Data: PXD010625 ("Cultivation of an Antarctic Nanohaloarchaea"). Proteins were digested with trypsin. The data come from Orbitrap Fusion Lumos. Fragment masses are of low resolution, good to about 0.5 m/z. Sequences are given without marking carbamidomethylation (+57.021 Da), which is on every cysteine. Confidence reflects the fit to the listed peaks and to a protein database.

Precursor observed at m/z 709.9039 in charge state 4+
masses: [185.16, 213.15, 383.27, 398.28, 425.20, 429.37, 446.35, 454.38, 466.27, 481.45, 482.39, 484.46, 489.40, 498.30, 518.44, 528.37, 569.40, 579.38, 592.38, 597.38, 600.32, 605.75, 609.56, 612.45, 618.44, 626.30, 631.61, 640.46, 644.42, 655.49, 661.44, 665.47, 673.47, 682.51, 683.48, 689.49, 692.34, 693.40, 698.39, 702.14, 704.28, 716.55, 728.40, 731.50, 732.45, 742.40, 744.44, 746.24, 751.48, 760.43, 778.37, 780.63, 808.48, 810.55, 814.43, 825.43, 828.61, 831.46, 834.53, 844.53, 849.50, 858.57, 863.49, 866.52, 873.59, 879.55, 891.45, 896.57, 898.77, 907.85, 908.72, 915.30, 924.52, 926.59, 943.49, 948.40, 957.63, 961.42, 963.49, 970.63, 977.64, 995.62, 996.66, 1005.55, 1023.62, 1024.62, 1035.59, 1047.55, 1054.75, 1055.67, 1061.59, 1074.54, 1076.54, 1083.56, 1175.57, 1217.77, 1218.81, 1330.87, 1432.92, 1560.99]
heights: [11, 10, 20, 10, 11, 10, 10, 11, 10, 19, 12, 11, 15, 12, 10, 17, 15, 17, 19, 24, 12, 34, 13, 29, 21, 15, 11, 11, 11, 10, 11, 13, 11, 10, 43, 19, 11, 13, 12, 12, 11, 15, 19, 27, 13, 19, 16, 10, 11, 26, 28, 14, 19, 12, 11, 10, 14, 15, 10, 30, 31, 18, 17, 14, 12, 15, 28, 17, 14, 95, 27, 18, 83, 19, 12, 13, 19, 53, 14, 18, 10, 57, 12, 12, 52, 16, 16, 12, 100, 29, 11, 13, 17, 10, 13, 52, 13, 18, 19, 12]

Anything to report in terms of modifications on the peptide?
Negative.

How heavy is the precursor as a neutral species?
2835.586 Da, calculated as (m/z − 1.00728) × 4.

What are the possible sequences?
{"QRLVDAPSGVPGVETLYPLLLESVRK": 0.98}

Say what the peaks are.
398.28	b3
489.40	y4
605.75	y16^3
609.56	y10^2
612.45	b5
618.44	y5
655.49	a6
665.47	b6-H2O
683.48	b6
716.55	y12^2
731.50	y6
732.45	y6+i
810.55	b16^2
844.53	y7
849.50	b8-H2O
896.57	a9
907.85	y16^2
924.52	b9
957.63	y8
995.62	a10
1023.62	b10
1024.62	b10+i
1054.75	y9
1055.67	y9+i
1217.77	y10
1218.81	y10+i
1330.87	y11
1560.99	y13